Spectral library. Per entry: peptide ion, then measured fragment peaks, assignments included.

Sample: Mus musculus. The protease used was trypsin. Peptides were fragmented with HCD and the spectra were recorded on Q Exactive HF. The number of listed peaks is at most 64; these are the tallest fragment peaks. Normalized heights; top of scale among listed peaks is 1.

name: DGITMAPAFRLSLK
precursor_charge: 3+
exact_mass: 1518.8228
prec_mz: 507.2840
mz_values: [101.071, 102.056, 104.054, 105.529, 110.072, 118.998, 120.081, 127.051, 129.102, 130.086, 136.076, 141.102, 143.119, 145.061, 147.113, 157.097, 169.098, 171.113, 173.056, 175.091, 186.767, 187.144, 199.181, 203.086, 205.101, 213.590, 213.614, 215.139, 229.119, 233.096, 240.135, 258.145, 286.140, 303.213, 304.133, 321.275, 369.179, 407.638, 442.227, 466.290, 466.360, 501.810, 520.235, 567.326, 577.749, 615.015, 617.853, 674.890, 716.336, 763.488, 785.471, 786.468, 803.478, 834.522, 856.502, 873.510, 874.521, 901.509, 915.413, 931.574, 1002.619]
intensity_values: [0.03, 0.03, 0.14, 0.02, 0.06, 0.02, 0.24, 0.04, 0.25, 0.20, 0.11, 0.04, 0.12, 0.13, 0.32, 0.19, 0.03, 0.04, 0.11, 0.12, 0.03, 0.10, 0.03, 0.04, 0.32, 0.06, 0.14, 0.05, 0.03, 0.48, 0.16, 0.15, 0.05, 0.03, 0.11, 0.03, 0.06, 0.03, 0.03, 1.00, 0.04, 0.61, 0.03, 0.25, 0.04, 0.03, 0.39, 0.05, 0.04, 0.12, 0.05, 0.05, 0.03, 0.13, 0.04, 0.03, 0.05, 0.05, 0.05, 0.76, 0.27]
ann: [null, null, "imm. M", null, null, null, "imm. F", null, "y1-18", "y1-17", null, "internal AP-28", "internal GI-28", "a2", "y1", null, "internal AP", "internal GI", "b2", "internal MA-28", null, "internal IT-28", null, "internal MA", "internal TM-28", null, null, "internal IT", null, "internal TM", "internal APA", "a3", "b3", null, "internal TMA", null, "b4-18", null, null, "y8(2+)", null, "y9(2+)", null, "y10(2+)", null, null, "y11(2+)", null, null, "y6", null, null, null, "y7", null, null, null, null, null, "y8", "y9"]
Posterior probability: 0.99

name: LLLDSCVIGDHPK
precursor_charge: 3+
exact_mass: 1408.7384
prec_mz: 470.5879
mz_values: [101.071, 102.055, 104.053, 110.072, 120.081, 129.103, 130.066, 130.087, 136.076, 147.113, 157.061, 157.134, 159.092, 173.129, 175.072, 183.113, 197.129, 199.181, 201.124, 203.066, 215.140, 226.155, 227.176, 229.118, 233.165, 244.166, 260.198, 261.160, 288.064, 290.117, 306.075, 310.115, 333.683, 342.201, 362.727, 381.225, 391.236, 395.205, 401.151, 405.142, 419.158, 423.199, 442.281, 461.286, 517.314, 518.227, 535.265, 553.274, 565.337, 608.331, 631.324, 643.385, 648.344, 661.397, 662.365, 666.358, 679.379, 716.929, 765.425, 826.447, 827.460, 868.432, 955.471, 1070.495]
intensity_values: [0.10, 0.12, 0.06, 0.27, 0.85, 0.34, 0.07, 0.23, 0.10, 0.33, 0.06, 0.06, 0.10, 0.10, 0.08, 0.08, 0.29, 1.00, 0.20, 0.10, 0.11, 0.07, 0.34, 0.26, 0.49, 0.29, 0.12, 0.11, 0.08, 0.06, 0.09, 0.23, 0.08, 0.07, 0.07, 0.19, 0.13, 0.07, 0.10, 0.10, 0.07, 0.11, 0.07, 0.19, 0.07, 0.13, 0.07, 0.90, 0.11, 0.12, 0.08, 0.11, 0.06, 0.14, 0.08, 0.61, 0.51, 0.12, 0.18, 0.27, 0.12, 0.16, 0.24, 0.25]
ann: [null, null, null, "imm. H", null, "y1-18", null, "y1-17", null, "y1", null, null, null, null, "internal DS-28", null, null, "a2", "internal LD-28", "internal DS", null, "y2-18", "b2", "internal LD", null, "y2", null, null, "internal DSC-18", "internal SCV", "internal DSC", "internal GDH", "y6(2+)", "internal LLD", null, "y3", null, null, null, "internal DSCV", "internal LDSC", "internal IGDH", null, null, null, null, "y5-18", "y5", null, null, null, null, "y6-18", null, null, "y6", null, null, "y7", null, null, "y8", "y9", "y10"]
Posterior probability: 0.99

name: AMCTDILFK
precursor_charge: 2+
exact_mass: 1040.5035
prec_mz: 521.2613
mz_values: [101.071, 102.055, 104.053, 110.072, 120.081, 127.087, 128.017, 129.102, 130.065, 130.086, 132.081, 136.076, 147.113, 153.139, 157.061, 159.092, 169.134, 175.090, 181.134, 197.129, 201.123, 203.085, 209.129, 214.370, 226.155, 244.166, 270.123, 288.134, 294.181, 297.117, 298.118, 310.212, 320.091, 357.251, 371.193, 405.181, 407.265, 422.773, 426.177, 433.175, 461.213, 474.216, 486.296, 488.210, 523.732, 527.367, 532.284, 546.260, 562.259, 588.250, 589.309, 599.378, 674.441, 690.354, 710.409, 719.458, 727.438, 731.457, 736.430, 761.395, 832.542, 839.434, 844.541, 943.610]
intensity_values: [0.13, 0.13, 0.12, 0.13, 0.59, 0.91, 0.14, 0.23, 0.12, 0.12, 0.06, 0.15, 0.25, 0.28, 0.09, 0.06, 0.87, 0.70, 0.31, 0.66, 0.05, 0.19, 0.55, 0.05, 0.06, 0.42, 0.20, 0.07, 0.18, 0.07, 0.16, 0.09, 0.09, 0.11, 0.06, 0.10, 0.11, 0.06, 0.16, 0.18, 0.05, 0.07, 0.10, 0.08, 0.13, 0.06, 0.06, 0.08, 0.05, 0.24, 0.18, 0.18, 0.07, 0.16, 0.14, 0.38, 0.15, 0.52, 0.09, 0.06, 0.47, 0.55, 1.00, 0.31]
ann: [null, null, "imm. M", null, "imm. F", null, null, "y1-18", null, "y1-17", null, null, "y1", null, null, null, null, "a2", null, null, null, "b2", null, null, null, null, null, null, "y2", null, null, null, "internal CTD", null, null, null, "y3", null, null, "internal CTDI", null, null, null, null, null, null, null, null, null, null, null, null, null, null, null, null, null, null, "y6", null, null, "y7", null, null]
Posterior probability: 0.99